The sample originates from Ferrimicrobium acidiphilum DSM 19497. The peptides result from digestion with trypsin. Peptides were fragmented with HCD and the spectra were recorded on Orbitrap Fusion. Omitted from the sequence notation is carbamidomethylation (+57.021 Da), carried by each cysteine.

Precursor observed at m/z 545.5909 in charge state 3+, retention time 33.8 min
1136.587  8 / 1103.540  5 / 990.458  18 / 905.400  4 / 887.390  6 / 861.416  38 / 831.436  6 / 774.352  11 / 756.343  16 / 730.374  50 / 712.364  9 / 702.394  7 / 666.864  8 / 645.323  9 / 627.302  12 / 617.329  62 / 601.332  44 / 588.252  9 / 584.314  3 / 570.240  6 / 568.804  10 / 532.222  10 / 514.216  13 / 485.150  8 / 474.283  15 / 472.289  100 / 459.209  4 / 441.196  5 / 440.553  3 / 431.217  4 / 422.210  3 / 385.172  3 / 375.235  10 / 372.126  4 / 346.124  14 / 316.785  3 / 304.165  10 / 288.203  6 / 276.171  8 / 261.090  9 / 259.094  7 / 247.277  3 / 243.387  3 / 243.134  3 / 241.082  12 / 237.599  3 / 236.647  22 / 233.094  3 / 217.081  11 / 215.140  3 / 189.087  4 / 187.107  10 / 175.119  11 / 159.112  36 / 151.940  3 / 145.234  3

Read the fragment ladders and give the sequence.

For the precursor at m/z 545.5909 in charge state 3+, the neutral mass is 1633.751 Da.

The y ions, taken from the C-terminus, build up from water plus a proton (19.018):
y1 175.119: +156.101 = R
y2 288.203: +113.084 = L/I
y3 375.235: +87.032 = S
y4 472.289: +97.054 = P
y5 601.332: +129.043 = E
y6 730.374: +129.042 = E
y7 861.416: +131.042 = M
y8 990.458: +129.042 = E
y9 1103.540: +113.082 = L/I
Last y -> MH+ (whole peptide): 531.22 = an unread stretch

b series | from N-terminus | start H+ (1.007):
b2 187.107: +186.100 = a gap that fits S + V (order open)
b? 532.222: +345.115 = an unread stretch
b? 774.352: +242.130 = a gap that fits E + L/I, or K + N (order open)
b? 905.400: +131.048 = M

Partial sequence: [186.100 Da][345.115 Da]LEMEEPSLR. Mass does not tell L from I, so L stands for either.

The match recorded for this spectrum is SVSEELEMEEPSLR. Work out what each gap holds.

The gap of 186.100 is SV, calculated 186.100.
The gap of 345.115 is SEE, calculated 345.117.
The peptide's calculated mass is 1633.751 Da.

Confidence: 99%
Interpreted peaks: 175.119 [y1]; 288.203 [y2]; 375.235 [y3]; 472.289 [y4]; 236.647 [y4++]; 601.332 [y5]; 730.374 [y6]; 861.416 [y7]; 990.458 [y8]; 1103.540 [y9]; 187.107 [b2]; 532.222 [b5]; 774.352 [b7]; 905.400 [b8]; 712.364 [y6-H2O]; 422.210 [y7-H2O++]; 385.172 [b4-H2O]; 514.216 [b5-H2O]; 627.302 [b6-H2O]; 756.343 [b7-H2O]; 887.390 [b8-H2O]; 159.112 [a2]; 189.087 [internal-SE-CO]; 215.140 [internal-EL-CO]; 217.081 [internal-SE]; 233.094 [internal-EM-CO]; 241.082 [internal-EE-H2O]; 243.134 [internal-EL]; 259.094 [internal-EE]; 261.090 [internal-EM]; 346.124 [internal-SEE]; 459.209 [internal-SEEL]